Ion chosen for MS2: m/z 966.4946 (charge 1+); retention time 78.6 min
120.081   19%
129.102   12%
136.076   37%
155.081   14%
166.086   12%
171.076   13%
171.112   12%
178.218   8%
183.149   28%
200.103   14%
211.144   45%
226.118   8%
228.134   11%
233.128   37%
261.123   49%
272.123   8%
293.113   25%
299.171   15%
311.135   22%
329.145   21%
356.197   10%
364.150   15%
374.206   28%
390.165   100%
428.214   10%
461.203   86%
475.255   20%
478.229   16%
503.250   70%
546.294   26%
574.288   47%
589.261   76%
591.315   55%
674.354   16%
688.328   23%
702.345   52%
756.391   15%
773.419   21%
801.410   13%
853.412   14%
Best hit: LPYEAQVF
ID confidence: near certain
PTMs: none
Chemical formula: C47H67N9O13
Precursor mass error: +1.5 ppm
Intensity explained: 73%
Bonds covered: 7 of 7
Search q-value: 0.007
Species: Homo sapiens
Residues the ladder does not order: none
Peak annotations:
imm(F): 120.081
imm(Y): 136.076
y1: 166.086
a2: 183.149
b2: 211.144
int AQV: 299.171
int EAQ-H2O: 311.135
int EAQ: 329.145
int YEA: 364.150
b3: 374.206
int PYE: 390.165
int EAQV: 428.214
int PYEA: 461.203
a4: 475.255
b4: 503.250
a5: 546.294
b5: 574.288
int PYEAQ: 589.261
a6: 674.354
int PYEAQV: 688.328
b6: 702.345
a7: 773.419
b7: 801.410
y7: 853.412

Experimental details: The sample was taken from Homo sapiens. Conditions of this sample: extract: HLA-I bound peptides (immunoprecipitation). Note that the peptides were measured with no protease digestion. The fragmentation method was HCD, and the measurements were made on Orbitrap Fusion Lumos.